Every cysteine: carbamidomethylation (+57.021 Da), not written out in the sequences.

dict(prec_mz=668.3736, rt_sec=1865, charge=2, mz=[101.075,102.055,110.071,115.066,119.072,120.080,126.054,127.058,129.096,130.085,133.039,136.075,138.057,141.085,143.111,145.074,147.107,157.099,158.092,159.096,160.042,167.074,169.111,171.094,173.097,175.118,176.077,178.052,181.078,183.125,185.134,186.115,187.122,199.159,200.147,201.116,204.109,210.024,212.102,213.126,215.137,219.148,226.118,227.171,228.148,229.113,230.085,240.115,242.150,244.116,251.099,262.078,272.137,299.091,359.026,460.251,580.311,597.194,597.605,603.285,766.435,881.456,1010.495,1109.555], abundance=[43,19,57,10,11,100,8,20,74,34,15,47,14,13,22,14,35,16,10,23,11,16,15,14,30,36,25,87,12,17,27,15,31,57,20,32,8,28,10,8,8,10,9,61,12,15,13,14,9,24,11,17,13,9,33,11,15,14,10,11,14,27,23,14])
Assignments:
175.118 → y1 +R
766.435 → y7
881.456 → y8 +N(deam)
1010.495 → y9 +E
1109.555 → y10 +V
158.092 → y1-17
102.055 → imm(E)
110.071 → imm(H)
Suggested sequence: LLVEN(deam)GANVHIR - 85%; none of these - 15%
Molecular formula: C58H98N18O18 | Calculated mass: 1334.7306 Da | Error: +1.5 ppm | Matched intensity: 14% | Cleavages seen: 5 of 11 | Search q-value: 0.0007 | Species: Mus musculus | Order taken from the database: G6-I11

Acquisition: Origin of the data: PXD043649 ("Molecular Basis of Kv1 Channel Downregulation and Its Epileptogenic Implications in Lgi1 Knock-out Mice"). Organism: Mus musculus. Conditions of this sample: extract: anti-Kv1.2 immunoprecipitate (CHAPS-solubilised). Digested with trypsin. Mass spectrometer: Q Exactive.